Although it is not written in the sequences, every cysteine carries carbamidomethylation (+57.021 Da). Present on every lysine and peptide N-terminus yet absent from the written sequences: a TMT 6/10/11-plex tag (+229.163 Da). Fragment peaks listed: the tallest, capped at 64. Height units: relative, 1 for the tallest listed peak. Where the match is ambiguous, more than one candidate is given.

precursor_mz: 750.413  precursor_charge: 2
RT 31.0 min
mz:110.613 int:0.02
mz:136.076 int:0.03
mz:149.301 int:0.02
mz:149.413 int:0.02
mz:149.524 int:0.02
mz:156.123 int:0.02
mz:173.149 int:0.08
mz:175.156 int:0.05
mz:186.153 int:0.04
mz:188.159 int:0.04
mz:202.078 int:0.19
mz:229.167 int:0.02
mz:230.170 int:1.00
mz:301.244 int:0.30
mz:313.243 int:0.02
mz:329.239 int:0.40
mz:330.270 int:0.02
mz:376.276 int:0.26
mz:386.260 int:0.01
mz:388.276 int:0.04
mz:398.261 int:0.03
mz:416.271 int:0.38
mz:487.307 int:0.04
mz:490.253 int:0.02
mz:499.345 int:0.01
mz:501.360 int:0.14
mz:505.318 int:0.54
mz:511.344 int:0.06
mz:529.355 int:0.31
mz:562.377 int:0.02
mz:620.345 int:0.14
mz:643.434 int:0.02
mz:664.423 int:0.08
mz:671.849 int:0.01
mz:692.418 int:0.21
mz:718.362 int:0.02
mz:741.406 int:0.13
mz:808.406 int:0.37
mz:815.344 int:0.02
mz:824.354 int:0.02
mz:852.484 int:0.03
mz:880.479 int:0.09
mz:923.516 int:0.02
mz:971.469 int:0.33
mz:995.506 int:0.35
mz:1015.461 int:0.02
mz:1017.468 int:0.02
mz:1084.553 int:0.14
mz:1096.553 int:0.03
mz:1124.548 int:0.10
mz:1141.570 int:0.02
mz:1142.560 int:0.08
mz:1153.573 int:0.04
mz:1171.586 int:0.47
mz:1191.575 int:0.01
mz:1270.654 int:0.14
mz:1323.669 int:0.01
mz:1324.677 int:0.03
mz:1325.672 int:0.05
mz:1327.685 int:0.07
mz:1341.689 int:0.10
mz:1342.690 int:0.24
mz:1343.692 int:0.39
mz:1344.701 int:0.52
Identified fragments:
376.28  y1
505.32  y2
620.35  y3
808.41  y5
971.47  y6
1084.55  y7
1171.59  y8
329.24  b1
416.27  b2
529.36  b3
692.42  b4
880.48  b6
995.51  b7
1124.55  b8
487.31  y2-H2O
1153.57  y8-H2O
398.26  b2-H2O
511.34  b3-H2O
301.24  a1
388.28  a2
501.36  a3
664.42  a4
852.48  a6
1096.55  a8
741.41  precursor-H2O²⁺
136.08  imm Y
230.17  tag ion
Possible identities:
  VSLYGMDEK 99%
Mods: only the fixed ones
Calculated monoisotopic mass: 1498.8107 Da
Explained intensity: 71%
Cleavages seen: 7 of 8
Protein: Uncharacterized protein (EU348_11330, A0A411DTV8)

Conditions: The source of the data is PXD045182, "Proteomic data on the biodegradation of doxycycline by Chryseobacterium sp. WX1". The sample analysed here came from Chryseobacterium sp. P567. Recorded for this sample: strain: WX1; material: cells; time: 24 h; medium: doxycycline degradation medium. Peptides were produced with trypsin as the protease. The peptide ions were fragmented by HCD; the mass spectrometer was Orbitrap Exploris 480.